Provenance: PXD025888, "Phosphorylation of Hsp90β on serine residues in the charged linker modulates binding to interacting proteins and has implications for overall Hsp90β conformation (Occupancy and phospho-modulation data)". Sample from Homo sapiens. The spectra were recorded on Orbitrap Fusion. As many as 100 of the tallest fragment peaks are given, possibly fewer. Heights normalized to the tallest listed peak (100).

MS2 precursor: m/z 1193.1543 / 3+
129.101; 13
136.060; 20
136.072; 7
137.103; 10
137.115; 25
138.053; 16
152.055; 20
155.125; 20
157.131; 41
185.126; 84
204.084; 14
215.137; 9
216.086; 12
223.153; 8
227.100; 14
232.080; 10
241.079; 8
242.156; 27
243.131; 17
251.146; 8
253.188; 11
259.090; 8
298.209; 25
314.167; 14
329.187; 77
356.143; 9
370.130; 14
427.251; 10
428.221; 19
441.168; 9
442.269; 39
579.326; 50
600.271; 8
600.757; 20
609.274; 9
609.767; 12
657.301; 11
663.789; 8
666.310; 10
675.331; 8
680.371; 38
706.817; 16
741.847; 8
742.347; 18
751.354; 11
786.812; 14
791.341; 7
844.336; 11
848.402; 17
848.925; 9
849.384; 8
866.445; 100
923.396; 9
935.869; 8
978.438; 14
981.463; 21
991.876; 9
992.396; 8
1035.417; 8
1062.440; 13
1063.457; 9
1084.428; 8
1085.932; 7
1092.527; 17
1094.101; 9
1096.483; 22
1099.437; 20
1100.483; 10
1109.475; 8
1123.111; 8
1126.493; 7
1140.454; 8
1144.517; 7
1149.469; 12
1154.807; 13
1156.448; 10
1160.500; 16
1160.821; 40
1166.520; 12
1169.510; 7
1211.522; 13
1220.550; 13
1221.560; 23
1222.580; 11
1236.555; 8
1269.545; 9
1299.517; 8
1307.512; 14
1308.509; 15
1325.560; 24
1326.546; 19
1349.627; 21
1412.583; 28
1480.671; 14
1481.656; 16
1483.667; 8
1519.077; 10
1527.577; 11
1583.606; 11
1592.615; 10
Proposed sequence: IALESEGR(+10.01)PEEQMES(+79.97)DNC(+57.02)SGGDDDWTHLSSK(+8.01) 0.95
Mods: a heavy SILAC label on R8, phosphorylation on S15, carbamidomethylation on C18 and a heavy SILAC label on K31; Formula: C128[13C]12H216N35[15N]6O62PS2; Monoisotopic mass: 3576.4413 Da; Mass error: -0.1 ppm; Backbone bonds with an ion: 20 of 30; Protein match: Sequestosome-1 (SQSTM1, Q13501); Position in protein: 314-344
Annotation: 866.445 is b8; 185.126 is b2; 329.187 is y3; 579.326 is y5; 157.131 is a2; 1160.821 is p-H3PO4+++ iso1; 442.269 is y4; 680.371 is y6; 1412.583 is y13; 242.156 is y2; 137.115 is y1-H2O; 298.209 is b3; 1325.560 is y12; 1221.560 is b11; 1096.483 is y9; 981.463 is y8; 1349.627 is b12; 155.125 is y1; 1326.546 is y12 iso1; 243.131 is int LE; 1092.527 is b10; 1160.500 is p-H3PO4+++; 1481.656 is b13 iso1; 1308.509 is y12-NH3; 1480.671 is b13; 786.812 is y14++; 314.167 is int ALE; 1307.512 is b24-H3PO4++; 227.100 is int PE; 1211.522 is y10; 1222.580 is b11 iso1; 666.310 is b12-H2O++; 427.251 is b4; 356.143 is int PEE; 215.137 is int LE-CO; 259.090 is int EE; 251.146 is int HL; 935.869 is y17-H3PO4++; 241.079 is int EE-H2O; 223.153 is int HL-CO; 675.331 is b12++